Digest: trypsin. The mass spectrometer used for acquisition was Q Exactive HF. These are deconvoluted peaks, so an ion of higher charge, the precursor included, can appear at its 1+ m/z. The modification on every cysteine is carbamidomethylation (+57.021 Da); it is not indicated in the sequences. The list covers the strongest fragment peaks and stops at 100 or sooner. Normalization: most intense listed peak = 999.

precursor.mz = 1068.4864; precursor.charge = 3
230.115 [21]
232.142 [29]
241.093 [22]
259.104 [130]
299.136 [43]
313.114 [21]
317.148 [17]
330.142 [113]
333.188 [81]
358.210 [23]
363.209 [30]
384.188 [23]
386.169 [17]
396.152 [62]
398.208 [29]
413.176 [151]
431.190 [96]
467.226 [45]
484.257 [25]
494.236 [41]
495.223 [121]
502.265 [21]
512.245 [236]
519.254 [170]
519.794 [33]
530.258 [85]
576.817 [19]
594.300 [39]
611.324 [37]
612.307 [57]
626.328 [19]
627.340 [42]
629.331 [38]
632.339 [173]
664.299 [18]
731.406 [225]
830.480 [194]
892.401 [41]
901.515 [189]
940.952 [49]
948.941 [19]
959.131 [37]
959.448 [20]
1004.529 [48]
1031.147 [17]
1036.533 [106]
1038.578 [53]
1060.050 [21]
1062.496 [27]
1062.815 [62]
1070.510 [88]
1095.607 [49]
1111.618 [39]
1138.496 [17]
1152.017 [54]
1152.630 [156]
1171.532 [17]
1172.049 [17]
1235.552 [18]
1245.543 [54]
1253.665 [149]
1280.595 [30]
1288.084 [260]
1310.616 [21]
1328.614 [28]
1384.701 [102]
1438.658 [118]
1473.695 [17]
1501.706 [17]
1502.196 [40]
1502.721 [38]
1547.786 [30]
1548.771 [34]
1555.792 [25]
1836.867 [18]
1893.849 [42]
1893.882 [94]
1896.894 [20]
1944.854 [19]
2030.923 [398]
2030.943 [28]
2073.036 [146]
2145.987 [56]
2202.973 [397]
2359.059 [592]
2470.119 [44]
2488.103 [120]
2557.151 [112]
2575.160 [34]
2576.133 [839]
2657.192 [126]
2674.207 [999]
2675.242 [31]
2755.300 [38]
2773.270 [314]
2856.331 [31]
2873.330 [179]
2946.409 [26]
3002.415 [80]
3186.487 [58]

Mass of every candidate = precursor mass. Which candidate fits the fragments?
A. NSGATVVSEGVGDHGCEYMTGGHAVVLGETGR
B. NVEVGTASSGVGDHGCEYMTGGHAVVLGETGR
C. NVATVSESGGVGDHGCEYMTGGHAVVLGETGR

Candidate A. Matched b and y ions by option: 34 for A, 22 for B and 22 for C.

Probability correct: 0.99
Interpreted peaks: 2674.207 y26; 2359.059 y23; 2030.923 y19; 2202.973 y21; 2773.270 y27; 1288.084 y25++; 512.245 b6-H2O; 731.406 y7; 830.480 y8; 901.515 y9; 632.339 y6; 519.254 y5; 1152.630 y12; 413.176 b5-H2O; 1253.665 y13; 259.104 b3; 2657.192 y26-NH3; 2488.103 y24; 330.142 b4; 2557.151 y25-H2O; 1384.701 y14; 431.190 b5; 530.258 b6; 333.188 y3; 3002.415 y30; 1062.815 p-NH3+++; 612.307 b7-NH3; 1038.578 y10; 1095.607 y11; 2470.119 y24-H2O; 627.340 y13++; 1893.849 y18; 1502.196 y30++ M+1; 629.331 b7; 2755.300 y27-H2O; 611.324 b7-H2O; 2575.160 y25; 519.794 y10++; 2856.331 y28-H2O; 1547.786 y15; 232.142 y2; 1328.614 y26-H2O++; 1062.496 p-H2O+++; 241.093 b3-H2O; 313.114 b4-NH3; 1310.616 b14; 502.265 a6; 230.115 int(GAT); 576.817 y12++; 1235.552 y24-H2O++; 1836.867 y17; 1171.532 y23-NH3++; 1501.706 y30++; 317.148 int(SGAT)